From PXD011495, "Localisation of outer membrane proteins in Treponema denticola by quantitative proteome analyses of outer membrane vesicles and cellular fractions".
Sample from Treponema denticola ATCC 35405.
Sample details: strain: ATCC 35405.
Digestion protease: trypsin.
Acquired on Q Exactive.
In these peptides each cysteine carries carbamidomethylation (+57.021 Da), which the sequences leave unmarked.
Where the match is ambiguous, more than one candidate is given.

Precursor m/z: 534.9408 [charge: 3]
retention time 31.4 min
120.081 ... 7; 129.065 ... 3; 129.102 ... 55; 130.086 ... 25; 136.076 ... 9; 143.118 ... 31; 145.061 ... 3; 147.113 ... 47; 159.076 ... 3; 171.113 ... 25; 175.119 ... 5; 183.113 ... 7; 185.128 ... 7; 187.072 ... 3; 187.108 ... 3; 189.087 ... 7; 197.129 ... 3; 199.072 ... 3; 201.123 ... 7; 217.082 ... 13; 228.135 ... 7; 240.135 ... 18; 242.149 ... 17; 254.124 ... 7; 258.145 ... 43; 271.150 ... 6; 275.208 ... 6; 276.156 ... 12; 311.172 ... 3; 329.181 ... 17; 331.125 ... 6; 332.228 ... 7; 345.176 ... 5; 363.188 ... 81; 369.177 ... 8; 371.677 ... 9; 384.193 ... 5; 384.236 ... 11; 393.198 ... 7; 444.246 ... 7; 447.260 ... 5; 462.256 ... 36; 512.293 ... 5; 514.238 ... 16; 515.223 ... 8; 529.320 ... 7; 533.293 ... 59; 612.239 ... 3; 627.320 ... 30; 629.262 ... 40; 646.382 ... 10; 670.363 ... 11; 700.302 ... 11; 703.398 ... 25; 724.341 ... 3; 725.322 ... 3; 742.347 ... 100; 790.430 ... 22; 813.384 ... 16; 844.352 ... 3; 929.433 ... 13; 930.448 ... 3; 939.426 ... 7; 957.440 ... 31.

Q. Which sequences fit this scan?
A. INRAGDDASGLAVSEK - very strong

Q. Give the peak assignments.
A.
* 129.065 = int AG
* 129.102 = y1-H2O
* 130.086 = y1-NH3
* 143.118 = int GL-CO
* 145.061 = int SG
* 147.113 = y1
* 159.076 = int AS
* 171.113 = int GL
* 185.128 = int LA
* 187.072 = int DA
* 187.108 = int VS
* 189.087 = int SE-CO
* 199.072 = int SE-H2O
* 217.082 = int SE
* 228.135 = b2
* 242.149 = int GLA
* 258.145 = y2-H2O
* 271.150 = int NR
* 276.156 = y2
* 329.181 = int ASGL
* 331.125 = int DASG
* 345.176 = y3-H2O
* 363.188 = y3
* 371.677 = b7 2+
* 384.236 = b3
* 444.246 = y4-H2O
* 462.256 = y4
* 512.293 = b5
* 533.293 = y5
* 627.320 = b6
* 646.382 = y6
* 703.398 = y7
* 724.341 = b7-H2O
* 725.322 = b7-NH3
* 742.347 = b7
* 790.430 = y8
* 813.384 = b8
* 939.426 = b10-H2O
* 957.440 = b10

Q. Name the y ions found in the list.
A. y1, y2, y3, y4, y5, y6, y7 and y8.

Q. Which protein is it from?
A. Flagellin (TDE_1004, Q73NZ6), residues 36 to 51; it is shared, with other genes numbering 2.